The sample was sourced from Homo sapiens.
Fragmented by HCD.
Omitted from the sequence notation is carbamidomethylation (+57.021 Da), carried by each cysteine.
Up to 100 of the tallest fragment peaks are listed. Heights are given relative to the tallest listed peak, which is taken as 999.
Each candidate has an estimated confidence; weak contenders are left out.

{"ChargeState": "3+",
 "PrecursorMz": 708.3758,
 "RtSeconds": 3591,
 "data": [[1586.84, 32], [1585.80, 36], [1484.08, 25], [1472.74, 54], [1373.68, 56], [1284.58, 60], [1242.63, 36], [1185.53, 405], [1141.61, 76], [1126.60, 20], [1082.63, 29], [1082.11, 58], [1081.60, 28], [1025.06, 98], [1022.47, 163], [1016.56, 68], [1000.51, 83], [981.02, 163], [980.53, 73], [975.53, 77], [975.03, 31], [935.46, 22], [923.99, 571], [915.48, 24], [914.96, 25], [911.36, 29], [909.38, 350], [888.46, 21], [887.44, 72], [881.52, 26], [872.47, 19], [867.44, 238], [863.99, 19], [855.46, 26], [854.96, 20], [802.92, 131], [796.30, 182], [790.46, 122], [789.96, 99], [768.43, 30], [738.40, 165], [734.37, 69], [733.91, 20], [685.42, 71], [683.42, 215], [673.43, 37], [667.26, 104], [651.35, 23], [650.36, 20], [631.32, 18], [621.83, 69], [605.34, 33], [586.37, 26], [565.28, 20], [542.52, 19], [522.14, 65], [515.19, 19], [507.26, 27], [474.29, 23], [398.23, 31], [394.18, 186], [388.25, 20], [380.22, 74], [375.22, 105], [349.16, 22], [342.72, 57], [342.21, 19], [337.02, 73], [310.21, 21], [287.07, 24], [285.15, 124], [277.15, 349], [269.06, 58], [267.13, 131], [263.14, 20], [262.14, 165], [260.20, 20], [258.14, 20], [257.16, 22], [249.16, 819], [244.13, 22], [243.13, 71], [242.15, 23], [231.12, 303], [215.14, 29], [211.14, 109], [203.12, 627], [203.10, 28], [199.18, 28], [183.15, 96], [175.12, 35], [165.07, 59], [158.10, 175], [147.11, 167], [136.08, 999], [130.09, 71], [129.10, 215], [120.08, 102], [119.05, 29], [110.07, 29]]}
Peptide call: YLLEEFRPDLIEMVLDK
Conf.: 99%
Molecular formula: C98H155N21O29S | Theoretical neutral mass: 2122.1020 Da | Precursor error: +1.7 ppm | Explained intensity: 54% | Backbone bonds with an ion: 11 of 16 | Protein's organism: Homo sapiens
Peaks accounted for: {"immonium Y": 136.08, "a2": 249.16, "int MV-CO": 203.12, "y15++": 923.99, "b2": 277.15, "int MV": 231.12, "y14++": 867.44, "y1-H2O": 129.10, "y1": 147.11, "y2": 262.14, "y12++": 738.40, "y16++ M+1": 981.02, "y13++": 802.92, "y3": 375.22, "immonium F": 120.08, "y16++": 980.53, "y1-NH3": 130.09, "int LE": 243.13, "y6": 734.37, "y5": 605.34, "y13-H2O": 1586.84, "int LE-CO": 215.14, "y4": 474.29, "y2-H2O": 244.13}